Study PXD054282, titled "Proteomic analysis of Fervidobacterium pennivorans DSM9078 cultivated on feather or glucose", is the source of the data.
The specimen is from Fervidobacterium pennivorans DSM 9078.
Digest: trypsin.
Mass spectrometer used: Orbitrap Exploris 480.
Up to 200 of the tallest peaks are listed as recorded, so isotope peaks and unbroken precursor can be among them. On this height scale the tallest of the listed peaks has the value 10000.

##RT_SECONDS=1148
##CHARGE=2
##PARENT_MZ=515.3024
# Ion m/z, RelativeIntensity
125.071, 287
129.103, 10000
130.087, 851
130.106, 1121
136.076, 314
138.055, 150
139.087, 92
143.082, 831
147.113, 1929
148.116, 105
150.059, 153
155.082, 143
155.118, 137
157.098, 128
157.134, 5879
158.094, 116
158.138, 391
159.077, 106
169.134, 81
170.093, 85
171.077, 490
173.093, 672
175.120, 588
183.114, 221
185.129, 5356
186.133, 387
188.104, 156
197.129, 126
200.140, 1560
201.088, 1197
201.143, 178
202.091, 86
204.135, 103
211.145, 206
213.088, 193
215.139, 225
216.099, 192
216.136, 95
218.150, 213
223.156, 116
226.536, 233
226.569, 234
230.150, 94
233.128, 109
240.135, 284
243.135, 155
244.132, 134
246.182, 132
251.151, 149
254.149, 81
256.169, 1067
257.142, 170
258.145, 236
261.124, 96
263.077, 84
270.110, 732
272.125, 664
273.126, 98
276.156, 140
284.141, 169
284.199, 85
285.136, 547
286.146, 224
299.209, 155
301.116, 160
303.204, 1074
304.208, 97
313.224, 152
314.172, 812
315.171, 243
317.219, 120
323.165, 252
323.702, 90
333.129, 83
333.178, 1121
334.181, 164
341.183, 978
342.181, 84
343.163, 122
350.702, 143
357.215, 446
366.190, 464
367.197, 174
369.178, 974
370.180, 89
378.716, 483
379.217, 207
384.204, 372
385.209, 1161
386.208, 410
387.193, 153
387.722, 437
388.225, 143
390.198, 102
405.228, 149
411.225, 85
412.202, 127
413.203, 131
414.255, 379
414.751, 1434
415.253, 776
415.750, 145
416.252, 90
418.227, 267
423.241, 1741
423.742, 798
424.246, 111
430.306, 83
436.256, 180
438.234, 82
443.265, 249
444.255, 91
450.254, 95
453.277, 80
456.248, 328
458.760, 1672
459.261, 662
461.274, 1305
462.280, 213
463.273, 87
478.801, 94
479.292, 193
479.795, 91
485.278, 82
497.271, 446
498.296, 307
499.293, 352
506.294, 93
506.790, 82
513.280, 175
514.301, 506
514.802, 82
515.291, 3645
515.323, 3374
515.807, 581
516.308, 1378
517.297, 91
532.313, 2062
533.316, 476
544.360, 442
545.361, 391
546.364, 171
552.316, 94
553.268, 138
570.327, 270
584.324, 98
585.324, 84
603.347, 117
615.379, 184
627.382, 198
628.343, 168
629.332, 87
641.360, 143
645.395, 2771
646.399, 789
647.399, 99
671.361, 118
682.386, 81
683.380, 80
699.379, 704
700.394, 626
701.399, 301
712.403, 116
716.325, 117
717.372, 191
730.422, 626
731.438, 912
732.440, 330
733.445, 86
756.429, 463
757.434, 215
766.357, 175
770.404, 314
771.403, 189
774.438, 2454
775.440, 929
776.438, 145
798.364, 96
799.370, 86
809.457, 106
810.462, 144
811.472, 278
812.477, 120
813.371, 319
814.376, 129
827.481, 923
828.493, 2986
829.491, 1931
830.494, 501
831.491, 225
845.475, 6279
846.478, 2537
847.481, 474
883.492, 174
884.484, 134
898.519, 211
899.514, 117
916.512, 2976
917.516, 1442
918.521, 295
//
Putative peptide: LAAELAKGEK - confident
Precursor mass error: +3.5 ppm; Intensity explained: 60%; Cleavages seen: 9 of 9; Protein: Corrinoid adenosyltransferase (Ferpe_0369, H9UAG6); Position in protein: 66-75; Order taken from the database: none
Ion assignments:
147.113,y1
276.156,y2
333.178,y3
461.274,y4
532.313,y5
645.395,y6
774.438,y7
387.722,y7++
845.475,y8
423.241,y8++
916.512,y9
458.760,y9++
185.129,b2
256.169,b3
385.209,b4
498.296,b5
883.492,b9
129.103,y1-H2O
130.087,y1-NH3
258.145,y2-H2O
315.171,y3-H2O
443.265,y4-H2O
627.382,y6-H2O
756.429,y7-H2O
378.716,y7-H2O++
157.134,a2
357.215,a4
506.294,p-H2O++
143.082,int. AA
173.093,int. AE-CO
201.088,int. AE
215.139,int. EL-CO
243.135,int. EL
272.125,int. AAE
313.224,int. LAK
314.172,int. AEL
386.208,int. AKGE
130.106,y1-H2O iso1
148.116,y1 iso1
158.138,a2 iso1
186.133,b2 iso1
202.091,int. AE iso1
273.126,int. AAE iso1
334.181,y3 iso1
379.217,y7-H2O++ iso1
388.225,y7++ iso1
423.742,y8++ iso1
424.246,y8++ iso2
459.261,y9++ iso1
462.280,y4 iso1
533.316,y5 iso1
646.399,y6 iso1
647.399,y6 iso2
757.434,y7-H2O iso1
775.440,y7 iso1
776.438,y7 iso2
846.478,y8 iso1
847.481,y8 iso2
917.516,y9 iso1
918.521,y9 iso2
Apparently also in the isolation window: AKVDGQLVAK, 2+, precursor 514.81. Ions: b2 200.140, y2 218.150, b3 299.209, y3 317.219, y4 430.306, b7 712.403, b8 811.472